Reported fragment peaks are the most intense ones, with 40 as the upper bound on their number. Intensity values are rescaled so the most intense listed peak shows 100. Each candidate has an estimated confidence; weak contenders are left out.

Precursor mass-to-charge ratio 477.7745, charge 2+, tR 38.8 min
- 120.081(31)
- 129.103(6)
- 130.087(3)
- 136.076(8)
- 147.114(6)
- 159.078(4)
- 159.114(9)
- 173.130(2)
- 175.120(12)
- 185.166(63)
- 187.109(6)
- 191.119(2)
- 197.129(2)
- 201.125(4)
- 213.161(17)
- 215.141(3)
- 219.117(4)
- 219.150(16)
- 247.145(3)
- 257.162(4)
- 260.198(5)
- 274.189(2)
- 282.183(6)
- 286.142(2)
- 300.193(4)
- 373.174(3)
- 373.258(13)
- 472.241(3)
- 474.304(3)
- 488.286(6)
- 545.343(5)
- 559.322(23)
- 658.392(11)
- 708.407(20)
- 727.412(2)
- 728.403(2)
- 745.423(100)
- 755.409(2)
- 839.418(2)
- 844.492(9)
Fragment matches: 120.081 [immonium F], 708.407 [y6], 219.150 [a2], 175.120 [y1], 136.076 [immonium Y], 282.183 [internal SLV-H2O], 545.343 [y5], 257.162 [y2-NH3], 300.193 [internal SLV], 247.145 [b2], 474.304 [y4], 274.189 [y2]
Likeliest peptide: FVYASLVR
Est. probability: 99%
Chemical formula: C46H71N11O11
Monoisotopic mass: 953.5335 Da
Cleavages seen: 5 of 7
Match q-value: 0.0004
Observed mass: 953.534 Da
Order not shown by the fragments: F1-V2, S5-L6

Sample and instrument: Digestion protease: trypsin. These are HCD spectra.